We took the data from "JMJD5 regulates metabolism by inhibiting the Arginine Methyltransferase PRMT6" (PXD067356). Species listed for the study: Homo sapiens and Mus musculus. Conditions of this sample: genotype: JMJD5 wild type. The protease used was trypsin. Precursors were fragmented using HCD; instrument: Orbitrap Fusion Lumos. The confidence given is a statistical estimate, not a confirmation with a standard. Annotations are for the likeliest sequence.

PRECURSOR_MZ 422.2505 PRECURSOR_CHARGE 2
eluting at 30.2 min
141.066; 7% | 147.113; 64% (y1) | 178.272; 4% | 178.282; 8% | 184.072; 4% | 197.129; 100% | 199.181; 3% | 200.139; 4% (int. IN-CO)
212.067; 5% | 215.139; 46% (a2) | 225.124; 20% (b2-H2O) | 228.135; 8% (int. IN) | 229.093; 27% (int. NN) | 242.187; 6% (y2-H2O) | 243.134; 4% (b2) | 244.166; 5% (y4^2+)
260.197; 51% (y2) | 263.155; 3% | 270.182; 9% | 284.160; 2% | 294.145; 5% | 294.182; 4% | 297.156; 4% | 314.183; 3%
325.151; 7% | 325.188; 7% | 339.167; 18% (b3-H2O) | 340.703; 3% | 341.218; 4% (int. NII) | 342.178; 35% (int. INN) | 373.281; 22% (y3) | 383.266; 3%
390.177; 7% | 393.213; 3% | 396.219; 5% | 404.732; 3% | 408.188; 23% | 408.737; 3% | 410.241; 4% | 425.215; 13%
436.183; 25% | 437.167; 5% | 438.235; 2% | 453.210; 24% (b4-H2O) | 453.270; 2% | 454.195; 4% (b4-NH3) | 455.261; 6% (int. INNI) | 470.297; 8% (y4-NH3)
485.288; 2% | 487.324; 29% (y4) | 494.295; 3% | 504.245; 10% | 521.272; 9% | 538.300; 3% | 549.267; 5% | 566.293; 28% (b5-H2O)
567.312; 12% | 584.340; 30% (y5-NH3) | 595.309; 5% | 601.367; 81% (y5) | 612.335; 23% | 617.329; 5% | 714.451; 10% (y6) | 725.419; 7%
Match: EINNIIK, 0.45; alternatively EINNLLK, 0.45; alternatively ELNNLLK, 0.05
Observed mass: 842.486 Da